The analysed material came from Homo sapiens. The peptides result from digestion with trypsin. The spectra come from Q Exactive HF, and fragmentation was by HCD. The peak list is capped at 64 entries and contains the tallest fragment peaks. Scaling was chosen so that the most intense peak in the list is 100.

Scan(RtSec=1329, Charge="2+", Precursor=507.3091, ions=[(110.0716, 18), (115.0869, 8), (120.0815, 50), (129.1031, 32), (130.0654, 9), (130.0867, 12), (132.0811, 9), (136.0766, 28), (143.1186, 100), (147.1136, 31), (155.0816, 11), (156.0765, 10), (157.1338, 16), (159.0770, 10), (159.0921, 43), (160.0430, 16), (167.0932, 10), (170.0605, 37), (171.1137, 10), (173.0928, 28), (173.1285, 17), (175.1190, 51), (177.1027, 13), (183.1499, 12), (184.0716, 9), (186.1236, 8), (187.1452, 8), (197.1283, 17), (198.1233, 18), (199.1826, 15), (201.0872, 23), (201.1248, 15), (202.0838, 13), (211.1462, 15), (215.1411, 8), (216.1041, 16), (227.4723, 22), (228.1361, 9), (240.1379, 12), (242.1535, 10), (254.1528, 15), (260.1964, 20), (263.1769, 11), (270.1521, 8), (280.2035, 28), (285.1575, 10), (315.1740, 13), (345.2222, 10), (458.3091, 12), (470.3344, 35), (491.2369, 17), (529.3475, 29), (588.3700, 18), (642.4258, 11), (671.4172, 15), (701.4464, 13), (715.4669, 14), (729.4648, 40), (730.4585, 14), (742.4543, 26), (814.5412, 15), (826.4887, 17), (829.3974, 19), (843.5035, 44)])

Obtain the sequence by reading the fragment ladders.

Converting the precursor at m/z 507.3091 (2+) to neutral mass gives 1012.604 Da.

y series from the C-terminal end, starting value H2O + H+ (19.018):
y1 175.1190: +156.1012 = R
y3 345.2222: +170.1032 = perhaps A + V, or G + L/I (order unknown)
y4 458.3091: +113.0869 = L/I
y5 529.3475: +71.0384 = A
y6 642.4258: +113.0783 = L/I
y7 729.4648: +87.0390 = S
y8 843.5035: +114.0387 = N
MH+ - last y ion: 170.11 = L/I with the terminal +57.02

b series, reading in from the N-terminus, initial value a proton (1.007):
b1 171.1137: +170.1064 = L/I with the terminal +57.02
b2 285.1575: +114.0438 = N

Reading, N- to C-terminus: [Carbamidomethyl]-LNSLAL(170.1032 Da)R (unresolved stretches are given as masses). L = Leu or Ile.

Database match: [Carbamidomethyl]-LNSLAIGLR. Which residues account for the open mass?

- GL: calculated 170.106, observed 170.1032
The whole peptide comes to 1012.603 Da, against 1012.604 measured.

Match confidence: highly likely
Peak labels:
ion	m/z
y1	175.12
y3	345.22
y4	458.31
y5	529.35
y6	642.43
y7	729.46
y8	843.50
b1	171.11
b2	285.16
y8-NH3	826.49
a1	143.12